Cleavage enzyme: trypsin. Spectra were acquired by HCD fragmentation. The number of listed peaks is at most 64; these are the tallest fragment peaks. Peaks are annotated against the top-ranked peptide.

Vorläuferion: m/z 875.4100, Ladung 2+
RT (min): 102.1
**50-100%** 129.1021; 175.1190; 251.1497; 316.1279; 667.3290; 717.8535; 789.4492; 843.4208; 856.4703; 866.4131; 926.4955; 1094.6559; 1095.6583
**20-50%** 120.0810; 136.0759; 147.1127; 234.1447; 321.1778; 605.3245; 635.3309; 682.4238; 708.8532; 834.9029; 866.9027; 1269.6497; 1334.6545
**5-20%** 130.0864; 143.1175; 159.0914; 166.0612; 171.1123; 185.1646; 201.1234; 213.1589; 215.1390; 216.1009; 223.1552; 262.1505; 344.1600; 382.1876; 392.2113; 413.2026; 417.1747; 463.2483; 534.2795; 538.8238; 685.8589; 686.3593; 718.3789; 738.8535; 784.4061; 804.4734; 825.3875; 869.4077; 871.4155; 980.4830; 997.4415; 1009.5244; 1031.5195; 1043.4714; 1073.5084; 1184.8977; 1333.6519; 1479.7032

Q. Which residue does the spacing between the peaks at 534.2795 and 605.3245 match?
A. The peaks are 71.0450 apart, matching alanine (A) with residue mass 71.0371.

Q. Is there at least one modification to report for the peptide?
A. Yes, as follows: oxidation on M6.

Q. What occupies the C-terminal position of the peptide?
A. Lysine (K)

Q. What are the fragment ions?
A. 147.1127: y1, 234.1447: y2, 321.1778: y3, 392.2113: y4, 463.2483: y5, 534.2795: y6, 605.3245: y7, 789.4492: y9, 926.4955: y10, 1333.6519: y13, 667.3290: y13++, 717.8535: y14++, 316.1279: b2, 417.1747: b3, 129.1021: y1-H2O, 130.0864: y1-NH3, 1269.6497: y13-CH4SO, 635.3309: y13-CH4SO++, 685.8589: y14-CH4SO++, 708.8532: y14-H2O++, 866.4131: prec-H2O++, 866.9027: prec-NH3++, 136.0759: immonium Y, 159.0914: immonium W, 686.3593: y14-CH4SO++ 13C

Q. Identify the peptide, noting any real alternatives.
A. WETPYM[Oxidation]HALAAAASSK, 99%

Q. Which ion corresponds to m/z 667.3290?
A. m/z: 667.3290 | Ion: y13++ | Description: the last 13 residues (PYMHALAAAASSK), charge 2+